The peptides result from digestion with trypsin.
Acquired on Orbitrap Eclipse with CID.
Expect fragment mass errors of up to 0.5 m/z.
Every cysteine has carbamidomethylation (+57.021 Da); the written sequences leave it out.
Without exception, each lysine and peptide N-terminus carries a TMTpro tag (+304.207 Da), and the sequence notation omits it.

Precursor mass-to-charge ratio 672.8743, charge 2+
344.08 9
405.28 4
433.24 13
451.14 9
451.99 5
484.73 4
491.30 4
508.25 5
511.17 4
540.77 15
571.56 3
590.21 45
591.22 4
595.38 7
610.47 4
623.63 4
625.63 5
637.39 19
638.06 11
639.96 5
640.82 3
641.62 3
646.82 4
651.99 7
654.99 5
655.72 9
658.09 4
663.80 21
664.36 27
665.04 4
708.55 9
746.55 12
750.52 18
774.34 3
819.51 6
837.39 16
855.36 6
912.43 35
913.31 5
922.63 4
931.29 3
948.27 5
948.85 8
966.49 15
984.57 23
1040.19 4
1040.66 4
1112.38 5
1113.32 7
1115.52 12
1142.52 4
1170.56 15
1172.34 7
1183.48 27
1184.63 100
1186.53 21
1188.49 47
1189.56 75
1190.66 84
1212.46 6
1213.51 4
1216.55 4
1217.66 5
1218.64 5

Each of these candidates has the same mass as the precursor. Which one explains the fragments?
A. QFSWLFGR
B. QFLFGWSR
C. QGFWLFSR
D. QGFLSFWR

D (QGFLSFWR).

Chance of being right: 0.99
Matched peaks: 912.43 (y7), 984.57 (b6), 663.80 (p-H2O++), 637.39 (b3), 750.52 (b4), 837.39 (b5 or y6-H2O), 1170.56 (b7), 966.49 (b6-H2O), 433.24 (b1), 344.08 (y2-NH3), 708.55 (y5), 595.38 (y4), 855.36 (y6), 819.51 (b5-H2O), 508.25 (y3), 913.31 (y7 iso1), 405.28 (a1), 491.30 (y3-NH3)